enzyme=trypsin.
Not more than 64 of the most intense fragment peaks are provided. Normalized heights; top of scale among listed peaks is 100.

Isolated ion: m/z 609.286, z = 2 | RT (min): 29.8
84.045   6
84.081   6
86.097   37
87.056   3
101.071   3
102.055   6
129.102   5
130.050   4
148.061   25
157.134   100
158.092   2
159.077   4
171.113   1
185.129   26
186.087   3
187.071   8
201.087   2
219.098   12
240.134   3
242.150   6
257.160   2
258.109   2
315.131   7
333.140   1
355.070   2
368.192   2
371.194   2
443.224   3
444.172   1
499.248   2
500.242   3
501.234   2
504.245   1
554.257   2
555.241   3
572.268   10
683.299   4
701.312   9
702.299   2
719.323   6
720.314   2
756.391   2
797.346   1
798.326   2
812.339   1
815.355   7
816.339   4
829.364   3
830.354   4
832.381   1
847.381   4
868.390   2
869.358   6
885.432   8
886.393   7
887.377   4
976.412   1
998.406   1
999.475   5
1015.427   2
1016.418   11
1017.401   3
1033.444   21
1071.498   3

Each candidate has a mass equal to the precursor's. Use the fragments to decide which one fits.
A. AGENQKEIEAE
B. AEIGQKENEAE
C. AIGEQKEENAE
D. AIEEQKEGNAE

C = AIGEQKEENAE.

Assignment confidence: firm
Matched peaks:
157.13 → a2
86.10 → imm(L/I)
185.13 → b2
148.06 → y1
1033.44 → y9
219.10 → y2
1016.42 → y9-NH3
701.31 → y6-H2O
885.43 → b8
187.07 → int. GE
315.13 → y3-H2O
719.32 → y6
84.05 → imm(E-H2O)
102.06 → imm(E)
242.15 → b3
84.08 → imm(K-NH3)
999.48 → b9
130.05 → y1-H2O
847.38 → y7
830.35 → y7-NH3
159.08 → int. GE-CO
443.22 → b8^2+
101.07 → imm(Q)
186.09 → int. NA
87.06 → imm(N)
500.24 → b9^2+
829.36 → y7-H2O
702.30 → y6-NH3
257.16 → int. QK
371.19 → b4
756.39 → b7
258.11 → int. EQ
499.25 → b5
201.09 → y2-H2O
1015.43 → y9-H2O
158.09 → int. NA-CO
501.23 → int. KEEN
444.17 → y4-H2O
171.11 → int. IG
333.14 → y3